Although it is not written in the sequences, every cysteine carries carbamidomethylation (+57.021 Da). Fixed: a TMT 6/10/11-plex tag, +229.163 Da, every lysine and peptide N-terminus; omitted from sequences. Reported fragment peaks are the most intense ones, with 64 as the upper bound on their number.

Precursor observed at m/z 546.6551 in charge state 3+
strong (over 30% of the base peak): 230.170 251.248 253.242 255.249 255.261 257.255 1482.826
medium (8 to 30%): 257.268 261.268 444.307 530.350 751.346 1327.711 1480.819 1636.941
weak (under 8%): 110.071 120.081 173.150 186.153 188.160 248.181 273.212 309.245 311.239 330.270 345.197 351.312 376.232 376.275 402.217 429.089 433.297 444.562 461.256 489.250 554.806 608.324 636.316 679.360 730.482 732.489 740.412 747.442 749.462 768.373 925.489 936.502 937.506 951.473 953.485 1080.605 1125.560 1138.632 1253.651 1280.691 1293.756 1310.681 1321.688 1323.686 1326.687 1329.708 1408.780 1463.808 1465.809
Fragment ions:
y1 376.28
y2 433.30
y3 530.35
y4(2+) 444.31
y8 1293.76
b1 345.20
b2 402.22
b3 489.25
b4 636.32
b5 751.35
b6(2+) 554.81
a3 461.26
a4 608.32
imm. F 120.08
tag ion 230.17
Hits:
1. DGSFDKPGK, 0.90
Elemental formula: C65[13C]12H123N14[15N]3O21
Monoisotopic mass: 1636.9393 Da
Precursor error: +2.5 ppm
Intensity explained: 19%
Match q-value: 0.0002
From protein: Glucosamine (N-acetyl)-6-sulfatase (Sanfilippo disease IIID), b (A0A3Q2DRH2)
Position in protein: 254-262
Protein's organism: Cyprinodon variegatus
Neutral mass: 1636.943 Da
Order taken from the database: none

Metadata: The specimen is from Cyprinodon variegatus. Conditions of this sample: run type: fraction series; material: liver; sex: male; TMT mix: 5 ethinyl estradiol 100 ng/L pools and 5 solvent control (DMSO) pools; time: 7 days exposure. Proteolysis: trypsin. The spectra were recorded on LTQ Orbitrap Elite.